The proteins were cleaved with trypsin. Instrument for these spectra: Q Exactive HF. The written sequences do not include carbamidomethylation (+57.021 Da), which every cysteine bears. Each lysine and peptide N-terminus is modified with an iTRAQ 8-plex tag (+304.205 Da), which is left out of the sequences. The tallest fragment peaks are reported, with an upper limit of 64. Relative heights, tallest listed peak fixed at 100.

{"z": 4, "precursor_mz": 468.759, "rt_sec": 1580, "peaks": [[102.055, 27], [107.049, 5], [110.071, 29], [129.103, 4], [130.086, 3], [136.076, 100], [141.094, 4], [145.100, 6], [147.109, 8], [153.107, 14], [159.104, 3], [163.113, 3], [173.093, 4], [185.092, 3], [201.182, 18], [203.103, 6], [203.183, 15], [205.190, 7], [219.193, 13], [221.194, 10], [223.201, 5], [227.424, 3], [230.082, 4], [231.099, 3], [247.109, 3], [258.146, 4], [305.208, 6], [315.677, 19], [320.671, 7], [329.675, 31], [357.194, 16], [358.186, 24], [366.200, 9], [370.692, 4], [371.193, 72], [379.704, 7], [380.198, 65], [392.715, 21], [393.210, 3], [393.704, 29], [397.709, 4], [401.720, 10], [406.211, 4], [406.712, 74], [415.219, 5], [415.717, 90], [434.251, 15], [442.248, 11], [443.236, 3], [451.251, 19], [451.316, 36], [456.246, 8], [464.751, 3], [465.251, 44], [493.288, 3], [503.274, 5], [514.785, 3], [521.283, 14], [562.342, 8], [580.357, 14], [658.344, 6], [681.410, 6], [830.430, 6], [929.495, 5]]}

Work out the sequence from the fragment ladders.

At charge 4+, a precursor m/z of 468.759 gives a neutral mass of 1871.007 Da.

From a start of water plus a proton (19.018), the y ions read from the C-terminal end:
y1 451.316: +432.298 = K(+304.21)
y2 580.357: +129.041 = E
y3 681.410: +101.053 = T
Gap from the last y ion to MH+: 1190.60 = residues left unassigned

b ions, from the N-terminus, starting at a proton (1.007):
b1 434.251: +433.244 = E with the terminal +304.21
b2 521.283: +87.032 = S
b3 658.344: +137.061 = H
b5 830.430: +172.086 = maybe A + T; order not shown
b6 929.495: +99.065 = V

Between the cleavages of b 929.495 and y 681.410, by the precursor mass: 262.12 = maybe V + Y; order not shown

So far the sequence reads ESH(172.086 Da)V(262.12 Da)TEK, with masses in place of the unread parts.

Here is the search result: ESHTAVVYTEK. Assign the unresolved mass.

172.086 Da is TA, whose residues add up to 172.085.
262.12 Da is VY, whose residues add up to 262.132.
Whole peptide: calculated 1871.025 Da, measured 1871.007.

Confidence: 99%
Peak identities: imm(E) 102.055; imm(H) 110.071; imm(Y) 136.076; internal-TA 173.093; cleaved tag 305.208; b3-18^2+ 320.671; b3^2+ 329.675; b4-18^2+ 371.193; b4^2+ 380.198; b5-18^2+ 406.712; b5^2+ 415.717; b1 434.251; y9^3+ 451.251; y1 451.316; b6-18^2+ 456.246; b6^2+ 465.251; a2 493.288; b2-18 503.274; b7^2+ 514.785; b2 521.283; y2-18 562.342; y2 580.357; b3 658.344; y3 681.410; b5 830.430; b6 929.495